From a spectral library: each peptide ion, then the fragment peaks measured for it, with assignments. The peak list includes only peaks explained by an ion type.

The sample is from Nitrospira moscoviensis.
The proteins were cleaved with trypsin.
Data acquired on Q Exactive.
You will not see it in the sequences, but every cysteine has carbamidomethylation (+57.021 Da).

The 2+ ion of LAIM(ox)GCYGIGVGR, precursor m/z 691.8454
157.133 [380] a2
185.128 [615] b2
232.140 [393] y2
388.227 [534] y4
558.328 [232] y6
721.387 [285] y7
938.441 [999] y9
1021.472 [506] y10-CH4SO
Assignment confidence: near certain

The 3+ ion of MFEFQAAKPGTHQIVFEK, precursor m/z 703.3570
147.111 [179] y1
200.101 [70] internal-QA
200.139 [102] internal-AK
251.120 [999] a2
258.144 [114] y2-H2O
276.132 [143] internal-FQ
276.158 [63] y2
279.115 [288] b2
347.171 [141] internal-FQA
387.165 [118] internal-EFQ-H2O
405.174 [92] internal-EFQ
408.159 [187] b3
423.225 [130] y3
476.212 [64] internal-EFQA
522.292 [93] y4
578.315 [152] y10(2+)
634.332 [131] internal-PGTHQI
642.356 [76] y11(2+)
713.392 [93] y13(2+)
768.915 [75] y14-NH3(2+)
769.411 [115] y14-NH3(2+) iso1
1137.604 [80] y10-H2O
1155.616 [390] y10
Assignment confidence: near certain

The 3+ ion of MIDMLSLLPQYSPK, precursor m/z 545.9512
129.101 [132] y1-H2O
136.075 [999] imm Y
147.111 [126] y1
198.123 [126] internal-PQ-CO
201.123 [131] internal-LS
217.137 [225] a2
226.118 [486] internal-PQ
244.164 [247] y2
245.130 [103] b2
247.073 [198] internal-DM
331.196 [147] y3
332.162 [129] a3
360.154 [277] b3
360.190 [320] y6(2+)
389.181 [101] internal-PQY
476.211 [128] internal-PQYS
494.257 [193] y4
604.311 [104] y5-H2O
622.324 [133] y5
719.367 [849] y6
Assignment confidence: near certain

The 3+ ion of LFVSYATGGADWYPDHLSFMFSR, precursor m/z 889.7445
187.107 [112] internal-VS
201.122 [113] internal-LS
216.096 [109] internal-TGG
223.106 [140] internal-SY-CO
233.164 [839] a2
251.101 [65] internal-SY
261.159 [713] b2
287.135 [62] internal-ATGG
301.114 [95] internal-GGAD
302.111 [70] internal-DW
350.144 [85] internal-PDH
409.221 [72] y3
485.250 [62] internal-HLSF
618.794 [101] y10(2+)
687.325 [69] y5
700.325 [150] y11(2+)
774.363 [262] y6
887.438 [161] y7
993.935 [63] y17(2+)
1024.498 [444] y8
1139.525 [70] y9
1236.578 [999] y10
1585.715 [141] y12
Assignment confidence: near certain

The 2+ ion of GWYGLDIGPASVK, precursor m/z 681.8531
129.102 [218] y1-H2O
130.086 [114] y1-NH3
136.075 [860] imm Y
147.112 [165] y1
159.091 [383] imm W
169.096 [123] internal-PA
171.113 [121] internal-GL
187.106 [95] internal-SV
216.112 [619] a2
221.091 [127] internal-YG
226.118 [121] internal-GPA
244.107 [999] b2
246.181 [85] y2
286.141 [87] internal-GLD
313.149 [87] internal-GPAS
333.211 [145] y3
449.200 [177] internal-YGLD
464.192 [140] b4
501.302 [349] y5
558.322 [619] y6
671.404 [288] y7
786.428 [431] y8
956.539 [405] y10
1119.586 [211] y11
Assignment confidence: near certain